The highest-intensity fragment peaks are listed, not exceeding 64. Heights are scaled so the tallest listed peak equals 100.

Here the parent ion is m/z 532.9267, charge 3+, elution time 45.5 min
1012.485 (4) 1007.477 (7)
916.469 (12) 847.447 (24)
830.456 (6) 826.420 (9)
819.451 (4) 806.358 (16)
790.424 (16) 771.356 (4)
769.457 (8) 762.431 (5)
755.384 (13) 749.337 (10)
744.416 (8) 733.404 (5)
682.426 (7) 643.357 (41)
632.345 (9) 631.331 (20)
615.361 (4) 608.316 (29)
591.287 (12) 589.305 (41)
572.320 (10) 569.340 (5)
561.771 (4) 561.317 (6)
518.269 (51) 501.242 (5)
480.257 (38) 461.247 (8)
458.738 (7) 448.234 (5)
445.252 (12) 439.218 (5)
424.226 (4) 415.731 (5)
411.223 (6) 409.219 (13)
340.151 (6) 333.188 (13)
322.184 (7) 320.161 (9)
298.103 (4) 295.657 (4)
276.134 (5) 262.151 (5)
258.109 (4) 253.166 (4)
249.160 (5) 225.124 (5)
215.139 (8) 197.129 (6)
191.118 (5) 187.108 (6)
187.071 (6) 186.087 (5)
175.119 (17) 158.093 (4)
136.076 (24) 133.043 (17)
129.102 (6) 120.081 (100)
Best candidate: ELDVQGEAFQASFR - high, 99%
Chemical formula: C70H105N19O24
Explained intensity: 37%
Backbone bonds with an ion: 8 of 13
Species: Cupriavidus necator
Observed mass: 1595.758 Da
Residues whose order the peaks leave open: E1-Q5, G6-E7
Peak assignments: 175.119 y1+, 322.184 y2+, 409.219 y3+, 480.257 y4+, 608.316 y5+, 755.384 y6+, 826.420 y7+, 1012.485 y9+, 771.356 b7+, 158.093 y1-NH3+, 591.287 y5-NH3+, 295.657 y5-H2O++, 561.771 y10-H2O++, 225.124 b2-H2O+, 340.151 b3-H2O+, 439.218 b4-H2O+, 215.139 a2+, 258.109 int(GEA), 120.081 imm(F)
Likely also present: LREIGISPTALLC(+57.02)R/3 at m/z 533.64, with 448.234 y3+, 561.317 y4+, 569.340 b5+, 682.426 b6+, 733.404 y6+, 769.457 b7+, 830.456 y7+

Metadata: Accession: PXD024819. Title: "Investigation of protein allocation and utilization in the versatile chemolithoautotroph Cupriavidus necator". The sample comes from Cupriavidus necator H16. Recorded for this sample: strain: H16 (DSM 428); genome: GCA_000009285.2; material: whole cells; setting: chemostat steady state; medium: minimal medium, ammonium limitation (fructose carbon source); dilution rate: 0.25 per hour. The digest was prepared with trypsin. Fragmentation by HCD; spectra measured on Q Exactive HF.